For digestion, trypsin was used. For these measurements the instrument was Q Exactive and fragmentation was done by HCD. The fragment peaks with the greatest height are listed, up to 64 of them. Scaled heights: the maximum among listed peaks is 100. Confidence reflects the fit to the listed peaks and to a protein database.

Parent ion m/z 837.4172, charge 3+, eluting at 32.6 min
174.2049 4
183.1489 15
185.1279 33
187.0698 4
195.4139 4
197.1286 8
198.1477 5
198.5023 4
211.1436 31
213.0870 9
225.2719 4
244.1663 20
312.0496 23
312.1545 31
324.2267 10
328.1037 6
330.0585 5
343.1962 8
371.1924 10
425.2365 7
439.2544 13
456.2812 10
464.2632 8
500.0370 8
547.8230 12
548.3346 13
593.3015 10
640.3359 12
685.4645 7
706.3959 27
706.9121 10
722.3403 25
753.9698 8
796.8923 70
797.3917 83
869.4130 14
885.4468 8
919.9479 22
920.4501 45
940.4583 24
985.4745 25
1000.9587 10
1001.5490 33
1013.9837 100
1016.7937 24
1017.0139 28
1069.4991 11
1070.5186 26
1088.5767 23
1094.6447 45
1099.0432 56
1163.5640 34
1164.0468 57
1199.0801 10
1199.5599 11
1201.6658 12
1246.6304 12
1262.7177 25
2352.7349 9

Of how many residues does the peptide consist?
24 residues.

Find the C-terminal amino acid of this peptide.
Arginine (R).

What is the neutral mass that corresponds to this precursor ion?
Multiplying (m/z − 1.00728) by 3 gives a neutral mass of 2509.230 Da.

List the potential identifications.
LAEGLGMAAERVATAEAFEEAFAR
Confidence: 99%

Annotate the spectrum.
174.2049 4 ?
183.1489 15 ?
185.1279 33 b2
187.0698 4 ?
195.4139 4 ?
197.1286 8 ?
198.1477 5 ?
198.5023 4 ?
211.1436 31 ?
213.0870 9 ?
225.2719 4 ?
244.1663 20 ?
312.0496 23 ?
312.1545 31 ?
324.2267 10 ?
328.1037 6 ?
330.0585 5 ?
343.1962 8 a4
371.1924 10 b4
425.2365 7 ?
439.2544 13 ?
456.2812 10 ?
464.2632 8 y4
500.0370 8 ?
547.8230 12 ?
548.3346 13 ?
593.3015 10 y5
640.3359 12 ?
685.4645 7 ?
706.3959 27 ?
706.9121 10 ?
722.3403 25 y6
753.9698 8 ?
796.8923 70 ?
797.3917 83 ?
869.4130 14 y7
885.4468 8 ?
919.9479 22 y17^2+
920.4501 45 y17^2+ isotope
940.4583 24 y8
985.4745 25 y18^2+
1000.9587 10 ?
1001.5490 33 ?
1013.9837 100 y19^2+
1016.7937 24 ?
1017.0139 28 ?
1069.4991 11 y9
1070.5186 26 y20^2+
1088.5767 23 ?
1094.6447 45 ?
1099.0432 56 y21^2+
1163.5640 34 y22^2+
1164.0468 57 ?
1199.0801 10 y23^2+
1199.5599 11 ?
1201.6658 12 ?
1246.6304 12 ?
1262.7177 25 ?
2352.7349 9 ?

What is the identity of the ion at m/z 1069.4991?
For m/z 1069.4991, the assignment is y9: the last 9 residues (EAFEEAFAR), charge 1+.

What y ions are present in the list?
y4, y5, y6, y7, y8, y9, y17, y18, y19, y20, y21, y22 and y23.

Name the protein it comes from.
Acetolactate synthase (CCNA_00397, A0A0H3C5S6), residues 475 to 498.

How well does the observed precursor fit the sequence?
By calculation the m/z is 837.4163, which means an error of +1.1 ppm.